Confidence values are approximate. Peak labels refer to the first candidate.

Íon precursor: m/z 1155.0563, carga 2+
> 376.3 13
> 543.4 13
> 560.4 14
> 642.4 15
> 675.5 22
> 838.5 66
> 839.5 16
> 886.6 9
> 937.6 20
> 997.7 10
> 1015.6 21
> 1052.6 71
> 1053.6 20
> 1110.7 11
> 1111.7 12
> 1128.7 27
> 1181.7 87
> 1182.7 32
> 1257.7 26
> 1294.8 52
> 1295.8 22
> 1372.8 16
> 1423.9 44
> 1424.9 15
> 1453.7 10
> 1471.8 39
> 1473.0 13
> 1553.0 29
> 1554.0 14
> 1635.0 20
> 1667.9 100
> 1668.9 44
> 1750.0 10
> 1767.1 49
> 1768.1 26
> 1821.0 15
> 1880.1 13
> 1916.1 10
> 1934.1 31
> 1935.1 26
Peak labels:
mz,ion
376.3,y3 +TQK
560.4,y5 +AL
675.5,y6 +D
838.5,y7 +Y
937.6,y8 +V
1052.6,y9 +D
1181.7,y10 +E
1294.8,y11 +I
1423.9,y12 +E
1553.0,y13 +E
1667.9,y14 +D
1767.1,y15 +V
1880.1,y16 +L
543.4,b5
642.4,b6 +V
886.6,b8 +DE
1015.6,b9 +E
1128.7,b10 +I
1257.7,b11 +E
1372.8,b12 +D
1471.8,b13 +V
1635.0,b14 +Y
1750.0,b15 +D
1821.0,b16 +A
1934.1,b17 +L
997.7,b9-H2O
1110.7,b10-H2O
1453.7,b13-H2O
1916.1,b17-H2O
1111.7,b10-NH3 or y19 2+
839.5,y7 iso1
1053.6,y9 iso1
1182.7,y10 iso1
1295.8,y11 iso1
1424.9,y12 iso1
1554.0,y13 iso1
1668.9,y14 iso1
1768.1,y15 iso1
1935.1,b17 iso1
Putative peptide: SNDLLVDEEIEDVYDALTQK
Certainty: 0.99
Chemical formula: C99H157N23O40; Calculated monoisotopic mass: 2308.0958 Da; Error: +1.0 ppm; Bond coverage: 14 of 19; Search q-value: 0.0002; Protein's organism: Clostridioides difficile; Observed mass: 2308.098 Da

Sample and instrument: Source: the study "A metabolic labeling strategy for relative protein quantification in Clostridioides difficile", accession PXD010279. Species sampled: Clostridioides difficile 630. Conditions of this sample: strain: 630Δerm; material: cells; extract: cytosolic protein fraction; medium: brain heart infusion (BHI) complex medium; time: late exponential phase; internal standard: 15N-labelled cells grown on 15N-CDCM. Digestion of the proteins employed trypsin. Instrument = LTQ Orbitrap Velos; fragmentation = CID. MS2 resolution: low (0.5 m/z tolerance).